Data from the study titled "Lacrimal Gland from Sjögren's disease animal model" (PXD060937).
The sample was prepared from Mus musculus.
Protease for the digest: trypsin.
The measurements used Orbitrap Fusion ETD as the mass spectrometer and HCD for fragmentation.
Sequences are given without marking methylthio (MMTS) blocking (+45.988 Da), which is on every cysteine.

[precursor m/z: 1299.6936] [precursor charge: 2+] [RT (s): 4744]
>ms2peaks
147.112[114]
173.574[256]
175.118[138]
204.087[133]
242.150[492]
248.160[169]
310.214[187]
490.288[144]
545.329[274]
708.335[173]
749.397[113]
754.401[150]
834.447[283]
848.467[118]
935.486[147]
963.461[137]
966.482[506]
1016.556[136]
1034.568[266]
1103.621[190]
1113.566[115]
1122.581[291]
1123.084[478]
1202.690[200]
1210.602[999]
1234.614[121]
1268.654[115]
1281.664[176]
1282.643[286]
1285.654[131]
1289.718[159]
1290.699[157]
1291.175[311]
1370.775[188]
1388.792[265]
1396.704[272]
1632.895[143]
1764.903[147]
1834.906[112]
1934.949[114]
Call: AGILPLVTGSGHVSVPFPDTYEITK (prob. 99%)
Modified residues: none
Error: -0.6 ppm
Share of listed intensity explained: 62%
Cleavages seen: 12 of 24
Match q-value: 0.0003
Organism: Mus musculus
Termini: one end was not made by the enzyme
Stretches of unproven order: A1-I3, P5-V7, T8-H12, P16-F17, P18-D19, T20-Y21, E22-I23
Labelled peaks:
* 147.11 = y1
* 248.16 = y2
* 490.29 = y4
* 754.40 = y6
* 966.48 = y8
* 1210.60 = y10
* 1396.70 = y12
* 1934.95 = y18
* 1122.58 = y21²⁺
* 242.15 = b3
* 1103.62 = b12
* 1202.69 = b13
* 1289.72 = b14
* 1388.79 = b15
* 1632.90 = b17
* 1370.78 = b15-H2O
* 1290.70 = p-H2O²⁺
* 1291.18 = p-NH3²⁺
* 310.21 = int(PLV)
* 1123.08 = y21²⁺+i